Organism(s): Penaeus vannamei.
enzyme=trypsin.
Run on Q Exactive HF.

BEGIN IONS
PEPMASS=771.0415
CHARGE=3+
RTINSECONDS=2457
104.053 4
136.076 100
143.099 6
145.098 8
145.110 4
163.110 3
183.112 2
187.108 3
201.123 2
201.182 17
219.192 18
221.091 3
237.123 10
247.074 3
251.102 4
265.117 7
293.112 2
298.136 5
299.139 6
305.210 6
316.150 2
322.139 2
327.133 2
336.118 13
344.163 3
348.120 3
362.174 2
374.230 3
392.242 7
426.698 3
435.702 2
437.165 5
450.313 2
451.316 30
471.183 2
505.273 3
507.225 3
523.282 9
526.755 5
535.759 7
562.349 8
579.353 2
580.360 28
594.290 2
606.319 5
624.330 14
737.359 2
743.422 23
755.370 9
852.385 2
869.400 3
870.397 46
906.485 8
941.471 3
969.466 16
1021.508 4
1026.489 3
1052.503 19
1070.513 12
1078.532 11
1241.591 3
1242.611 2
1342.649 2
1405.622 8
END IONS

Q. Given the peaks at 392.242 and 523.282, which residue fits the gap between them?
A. Delta = 131.040; match: methionine (M) (residue mass 131.040).

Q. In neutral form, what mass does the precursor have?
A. A neutral mass of 2310.103 Da follows from (m/z − 1.00728) × 3.

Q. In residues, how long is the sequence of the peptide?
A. Residue count: 14.

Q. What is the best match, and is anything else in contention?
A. {"[+304.2054]-SMTMDVTYGDYYEK[+304.2054]": "99%"}

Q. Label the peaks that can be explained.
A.
104.05,M immonium
136.08,Y immonium
183.11,VT-18 internal
201.12,VT internal
221.09,YG internal
237.12,TY-28 internal
247.07,MD internal
265.12,TY internal
293.11,YE internal
298.14,DVT-18 internal
299.14,YY-28 internal
305.21,tag ion
316.15,DVT internal
322.14,TYG internal
327.13,YY internal
336.12,YGD internal
348.12,TMD internal
392.24,b1
437.17,TYGD internal
451.32,y1
505.27,b2-18
523.28,b2
562.35,y2-18
580.36,y2
606.32,b3-18
624.33,b3
737.36,b4-18
743.42,y3
755.37,b4
852.39,b5-18
870.40,b5
906.49,y4
941.47,a6
969.47,b6
1021.51,y5
1052.50,b7-18
1070.51,b7
1078.53,y6
1241.59,y7
1342.65,y8
1405.62,b10

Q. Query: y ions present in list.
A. y1, y2, y3, y4, y5, y6, y7 and y8.

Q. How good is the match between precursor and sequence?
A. m/z (calc) = 771.0409; error = +0.7 ppm.

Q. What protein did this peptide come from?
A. protein-glutamine gamma-glutamyltransferase (B6CGM1), residues 619 to 632.